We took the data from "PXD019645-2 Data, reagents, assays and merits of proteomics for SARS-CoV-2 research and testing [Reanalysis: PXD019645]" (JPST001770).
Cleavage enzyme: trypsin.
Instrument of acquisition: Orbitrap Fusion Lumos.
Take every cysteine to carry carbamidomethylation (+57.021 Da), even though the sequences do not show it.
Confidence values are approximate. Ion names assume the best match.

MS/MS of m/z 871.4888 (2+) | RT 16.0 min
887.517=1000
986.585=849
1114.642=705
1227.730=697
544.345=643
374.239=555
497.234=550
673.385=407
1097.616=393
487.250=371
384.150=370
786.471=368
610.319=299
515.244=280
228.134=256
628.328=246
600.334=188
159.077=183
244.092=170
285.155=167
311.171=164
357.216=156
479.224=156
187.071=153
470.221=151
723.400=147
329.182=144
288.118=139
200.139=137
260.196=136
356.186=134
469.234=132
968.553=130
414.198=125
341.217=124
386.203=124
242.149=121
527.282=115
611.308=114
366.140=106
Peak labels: y2 260.196; y3 374.239; y5 544.345; y6 673.385; y7 786.471; y8 887.517; y9 986.585; y10 1114.642; y11 1227.730; b2 159.077; b3 288.118; b6 515.244; b7 628.328; y3-NH3 357.216; y10-NH3 1097.616; b5-H2O 384.150; b6-H2O 497.234; b7-H2O 610.319; a6 487.250; a7 600.334; internal GE 187.071; internal QV-CO 200.139; internal QV 228.134; internal LQ 242.149; internal GEG 244.092; internal GIN 285.155; internal QVT-H2O 311.171; internal QVT 329.182; internal LQV 341.217; internal EGIN 414.198
Leading candidate: TGEGGLLQVTLEGINLK, 0.99
PTMs: none; Molecular formula: C76H132N20O26; Monoisotopic mass: 1740.9622 Da; Bonds covered: 11 of 16; Order not shown by the fragments: T1-G2, G4-L6, G13-I14, L16-K17